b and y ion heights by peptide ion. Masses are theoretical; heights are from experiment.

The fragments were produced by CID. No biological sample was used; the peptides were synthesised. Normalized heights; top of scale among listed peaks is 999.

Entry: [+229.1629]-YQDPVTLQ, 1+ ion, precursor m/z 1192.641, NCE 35
393.234 | 40 "b1" / 521.292 | 80 "b2"
557.329 | 20 "y5" / 636.319 | 999 "b3"
733.372 | 30 "b4" / 832.440 | 210 "b5"
933.488 | 170 "b6" / 1046.572 | 509 "b7"

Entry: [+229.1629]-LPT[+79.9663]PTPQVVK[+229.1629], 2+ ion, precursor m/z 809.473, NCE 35
343.254 | 230 "b1" / 376.276 | 120 "y1"
400.266 | 50 "y5(2+)" / 440.307 | 10 "b2"
450.789 | 220 "y6(2+)" / 475.344 | 50 "y2"
574.413 | 20 "y3" / 589.823 | 130 "y8(2+)"
621.321 | 100 "b3" / 638.349 | 50 "y9(2+)"
702.471 | 20 "y4" / 718.374 | 10 "b4"
799.524 | 180 "y5" / 819.422 | 20 "b5"
900.572 | 10 "y6" / 997.624 | 999 "y7"
1143.601 | 20 "b8" / 1178.638 | 70 "y8"
1242.670 | 30 "b9" / 1275.691 | 120 "y9"

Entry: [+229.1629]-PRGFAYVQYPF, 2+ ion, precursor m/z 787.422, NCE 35
263.139 | 220 "y2" / 426.202 | 100 "y3"
461.261 | 30 "b6(2+)" / 483.324 | 10 "b2"
510.795 | 60 "b7(2+)" / 540.346 | 10 "b3"
554.261 | 30 "y4" / 574.824 | 679 "b8(2+)"
624.314 | 20 "y10(2+)" / 656.356 | 999 "b9(2+)"
687.414 | 20 "b4" / 704.882 | 300 "b10(2+)"
758.451 | 70 "b5" / 921.514 | 80 "b6"
1020.583 | 190 "b7" / 1148.641 | 370 "b8"
1311.705 | 529 "b9"

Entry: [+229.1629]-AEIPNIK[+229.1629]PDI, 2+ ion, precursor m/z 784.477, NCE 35
301.207 | 120 "b1" / 344.182 | 10 "y3"
430.250 | 450 "b2" / 513.313 | 110 "y7(2+)"
543.334 | 20 "b3" / 569.855 | 30 "y8(2+)"
612.889 | 80 "b7(2+)" / 634.377 | 10 "y9(2+)"
640.387 | 20 "b4" / 661.416 | 330 "b8(2+)"
701.440 | 30 "y4" / 718.929 | 999 "b9(2+)"
754.430 | 180 "b5" / 814.524 | 120 "y5"
928.567 | 10 "y6" / 1025.619 | 20 "y7"
1138.703 | 529 "y8" / 1224.772 | 20 "b7"
1267.746 | 50 "y9" / 1321.824 | 20 "b8"

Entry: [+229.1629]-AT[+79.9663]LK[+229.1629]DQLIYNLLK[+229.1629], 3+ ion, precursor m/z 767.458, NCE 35
301.207 | 30 "b1" / 301.726 | 10 "y3(2+)"
376.276 | 719 "y1" / 440.279 | 20 "y5(2+)"
476.785 | 110 "b4(2+)" / 482.221 | 70 "b2"
489.360 | 699 "y2" / 496.821 | 889 "y6(2+)"
534.299 | 430 "b5(2+)" / 553.363 | 30 "y7(2+)"
595.305 | 70 "b3" / 598.328 | 160 "b6(2+)"
602.444 | 330 "y3" / 617.392 | 80 "y8(2+)"
654.870 | 579 "b7(2+)" / 674.906 | 130 "y9(2+)"
711.412 | 759 "b8(2+)" / 716.487 | 589 "y4"
792.944 | 210 "b9(2+)" / 849.965 | 270 "b10(2+)"
853.534 | 260 "y10(2+)" / 879.550 | 909 "y5"
906.507 | 280 "b11(2+)" / 910.076 | 999 "y11(2+)"
952.563 | 20 "b4" / 963.049 | 160 "b12(2+)"
992.634 | 330 "y6" / 1000.583 | 20 "y12(2+)"
1067.590 | 20 "b5" / 1105.718 | 120 "y7"
1233.777 | 210 "y8" / 1348.804 | 30 "y9"

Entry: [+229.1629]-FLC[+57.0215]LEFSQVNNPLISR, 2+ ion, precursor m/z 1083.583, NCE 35
375.235 | 30 "y3" / 377.239 | 290 "b1"
488.319 | 20 "y4" / 490.323 | 290 "b2"
564.312 | 10 "y10(2+)" / 585.372 | 310 "y5"
650.353 | 450 "b3" / 699.415 | 160 "y6"
763.437 | 350 "b4" / 813.458 | 390 "y7"
892.480 | 999 "b5" / 895.467 | 20 "y15(2+)"
912.526 | 290 "y8" / 1039.548 | 529 "b6"
1040.585 | 450 "y9" / 1126.580 | 240 "b7"
1127.617 | 689 "y10" / 1254.639 | 290 "b8"
1274.685 | 809 "y11" / 1353.707 | 310 "b9"
1403.728 | 509 "y12" / 1467.750 | 170 "b10"
1516.812 | 300 "y13" / 1581.793 | 290 "b11"
1676.842 | 370 "y14" / 1678.846 | 40 "b12"
1789.927 | 290 "y15" / 1791.930 | 90 "b13"
1905.014 | 70 "b14" / 1992.046 | 60 "b15"

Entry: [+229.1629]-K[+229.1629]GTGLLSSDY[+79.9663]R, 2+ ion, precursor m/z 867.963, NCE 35
418.149 | 569 "y2" / 514.847 | 20 "b6(2+)"
587.428 | 130 "b1" / 601.879 | 20 "b8(2+)"
620.208 | 30 "y4" / 644.450 | 50 "b2"
659.393 | 130 "b9(2+)" / 707.240 | 100 "y5"
745.497 | 60 "b3" / 780.907 | 80 "b10(2+)"
802.519 | 90 "b4" / 820.324 | 999 "y6"
915.603 | 70 "b5" / 933.408 | 20 "y7"
990.429 | 70 "y8" / 1028.687 | 110 "b6"
1091.477 | 30 "y9" / 1115.719 | 30 "b7"
1148.498 | 80 "y10" / 1202.751 | 30 "b8"
1317.778 | 579 "b9" / 1560.807 | 40 "b10"

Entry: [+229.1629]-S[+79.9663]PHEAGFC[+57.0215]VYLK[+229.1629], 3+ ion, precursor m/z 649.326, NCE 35
188.642 | 20 "y1(2+)" / 316.144 | 40 "b3(2+)"
326.715 | 10 "y3(2+)" / 376.276 | 999 "y1"
380.665 | 60 "b4(2+)" / 397.169 | 120 "b1"
416.184 | 110 "b5(2+)" / 444.694 | 170 "b6(2+)"
456.265 | 90 "y5(2+)" / 489.360 | 849 "y2"
494.221 | 20 "b2" / 518.229 | 280 "b7(2+)"
529.799 | 50 "y6(2+)" / 558.310 | 70 "y7(2+)"
593.828 | 260 "y8(2+)" / 598.244 | 879 "b8(2+)"
631.280 | 759 "b3" / 652.423 | 130 "y3"
658.350 | 40 "y9(2+)" / 726.879 | 20 "y10(2+)"
729.310 | 689 "b10(2+)" / 751.492 | 260 "y4"
760.323 | 130 "b4" / 775.405 | 200 "y11(2+)"
785.852 | 250 "b11(2+)" / 831.360 | 80 "b5"
888.381 | 60 "b6" / 911.522 | 140 "y5"
1035.450 | 80 "b7" / 1115.612 | 50 "y7"
1186.649 | 20 "y8"

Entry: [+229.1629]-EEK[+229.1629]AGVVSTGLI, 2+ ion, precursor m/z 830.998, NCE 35
302.207 | 10 "y3" / 359.213 | 80 "b1"
488.255 | 50 "b2" / 490.287 | 10 "y5"
536.824 | 300 "b6(2+)" / 586.358 | 400 "b7(2+)"
587.374 | 40 "y10(2+)" / 589.356 | 20 "y6"
629.874 | 240 "b8(2+)" / 651.895 | 30 "y11(2+)"
680.398 | 160 "b9(2+)" / 688.424 | 20 "y7"
708.909 | 949 "b10(2+)" / 745.445 | 30 "y8"
765.451 | 999 "b11(2+)" / 816.483 | 20 "y9"
845.513 | 40 "b3" / 916.550 | 40 "b4"
973.572 | 50 "b5" / 1072.640 | 110 "b6"
1171.709 | 140 "b7" / 1173.740 | 40 "y10"
1258.741 | 30 "b8" / 1302.783 | 40 "y11"

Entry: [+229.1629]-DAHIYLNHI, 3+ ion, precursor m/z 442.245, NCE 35
132.102 | 10 "y1" / 192.106 | 20 "y3(2+)"
269.161 | 60 "y2" / 277.150 | 809 "b3(2+)"
330.179 | 20 "y5(2+)" / 333.692 | 500 "b4(2+)"
345.197 | 599 "b1" / 383.204 | 90 "y3"
386.721 | 310 "y6(2+)" / 415.224 | 200 "b5(2+)"
416.234 | 240 "b2" / 455.251 | 20 "y7(2+)"
471.766 | 110 "b6(2+)" / 490.769 | 839 "y8(2+)"
496.288 | 270 "y4" / 528.787 | 390 "b7(2+)"
553.293 | 999 "b3" / 597.317 | 509 "b8(2+)"
659.351 | 779 "y5" / 666.377 | 40 "b4"
772.435 | 220 "y6" / 1056.568 | 10 "b7"

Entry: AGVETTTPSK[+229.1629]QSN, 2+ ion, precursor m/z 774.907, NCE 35
348.151 | 10 "y3" / 458.225 | 20 "b5"
495.775 | 10 "y7(2+)" / 546.298 | 40 "y8(2+)"
596.822 | 20 "y9(2+)" / 601.335 | 30 "b10(2+)"
660.320 | 360 "b7" / 661.344 | 260 "y10(2+)"
665.364 | 180 "b11(2+)" / 705.409 | 120 "y4"
708.880 | 430 "b12(2+)" / 710.878 | 250 "y11(2+)"
739.388 | 60 "y12(2+)" / 757.373 | 999 "b8"
792.441 | 20 "y5" / 844.405 | 10 "b9"
889.494 | 739 "y6" / 1091.589 | 20 "y8"
1201.663 | 190 "b10"